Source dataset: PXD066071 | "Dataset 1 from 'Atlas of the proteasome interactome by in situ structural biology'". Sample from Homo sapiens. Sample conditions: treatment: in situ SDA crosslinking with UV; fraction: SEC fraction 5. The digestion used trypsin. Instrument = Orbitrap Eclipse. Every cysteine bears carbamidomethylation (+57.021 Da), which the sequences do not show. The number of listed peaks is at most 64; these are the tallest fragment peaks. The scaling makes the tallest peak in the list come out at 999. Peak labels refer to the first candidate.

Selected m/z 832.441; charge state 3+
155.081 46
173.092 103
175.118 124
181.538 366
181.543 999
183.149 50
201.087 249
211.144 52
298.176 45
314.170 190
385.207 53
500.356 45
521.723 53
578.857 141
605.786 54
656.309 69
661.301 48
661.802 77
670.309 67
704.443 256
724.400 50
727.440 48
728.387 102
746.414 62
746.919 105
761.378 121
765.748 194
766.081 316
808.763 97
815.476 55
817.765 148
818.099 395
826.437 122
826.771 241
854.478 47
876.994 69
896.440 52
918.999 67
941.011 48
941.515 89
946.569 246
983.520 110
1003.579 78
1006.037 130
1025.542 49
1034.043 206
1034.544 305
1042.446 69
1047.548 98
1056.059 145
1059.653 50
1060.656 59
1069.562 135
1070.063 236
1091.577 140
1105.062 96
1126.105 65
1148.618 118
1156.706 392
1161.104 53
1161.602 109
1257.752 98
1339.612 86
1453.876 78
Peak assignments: 175.118 y_1 +R | 500.356 y_4 +VIL | 704.443 y_6 +GF | 946.569 y_8 +LE | 1059.653 y_9 +I | 1156.706 y_10 +P | 578.857 y_10 2+ | 1257.752 y_11 +T | 1453.876 y_13 +PV | 727.440 y_13 2+ | 941.011 y_16 2+ +E[Cation:Ca]FL | 1056.059 y_18 2+ +TE | 1091.577 y_19 2+ +A | 765.748 y_20 3+ +L | 808.763 y_21 3+ +E | 201.087 b_2 +AE | 314.170 b_3 +L | 385.207 b_4 +A | 1042.446 b_9 | 1339.612 b_12 +PVT | 815.476 y_7-H2O | 1047.548 y_18-NH3 2+ | 173.092 a_2 | 826.437 parent-H2O 3+ | 826.771 parent-NH3 3+ | 298.176 int. PVT | 766.081 y_20 3+ isotope | 941.515 y_16 2+ isotope | 1060.656 y_9 isotope
Assignment: AELATEEFLPVTPILEGFVILR and a calcium ion in place of two protons (+37.947 Da), position not fixed by the fragments [0.90]
Organism: Homo sapiens; Precursor neutral mass: 2494.301 Da